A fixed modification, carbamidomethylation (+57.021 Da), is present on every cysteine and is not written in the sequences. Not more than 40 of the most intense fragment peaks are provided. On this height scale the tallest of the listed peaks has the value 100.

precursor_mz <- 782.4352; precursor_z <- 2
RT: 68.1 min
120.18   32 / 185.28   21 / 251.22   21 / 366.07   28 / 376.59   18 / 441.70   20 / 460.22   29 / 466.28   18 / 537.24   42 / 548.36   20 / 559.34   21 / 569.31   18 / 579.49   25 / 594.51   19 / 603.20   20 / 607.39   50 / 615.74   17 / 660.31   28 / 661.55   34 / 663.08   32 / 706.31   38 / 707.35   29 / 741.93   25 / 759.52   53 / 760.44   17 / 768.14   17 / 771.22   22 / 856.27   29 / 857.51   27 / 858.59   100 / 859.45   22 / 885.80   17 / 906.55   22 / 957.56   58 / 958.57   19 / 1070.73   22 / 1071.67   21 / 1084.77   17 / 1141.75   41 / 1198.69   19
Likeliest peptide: FGFAALVVVGDQKGR [99%]
Error: -0.7 ppm | Backbone bonds with an ion: 6 of 14 | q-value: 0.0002 | Taxon: Methylorubrum extorquens | Residues the ladder does not order: F1-A4, G10-R15
Fragment assignments: a5+ = 466.28; a6+ = 579.49; b6+ = 607.39; y6+ = 660.31; y7+ = 759.52; y7+ isotope = 760.44; y8+ = 858.59; y8+ isotope = 859.45; y9+ = 957.56; y9+ isotope = 958.57; y10+ = 1070.73; y11+ = 1141.75

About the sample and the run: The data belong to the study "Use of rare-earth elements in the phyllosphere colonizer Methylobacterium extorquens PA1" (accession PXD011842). The sample analysed here came from Methylorubrum extorquens PA1. Sample details: strain: PA1; material: bacterial cells. Protease used: trypsin. Instrument and fragmentation method: Orbitrap Fusion, HCD. Fragments were measured at unit resolution, so match them within 0.5 m/z.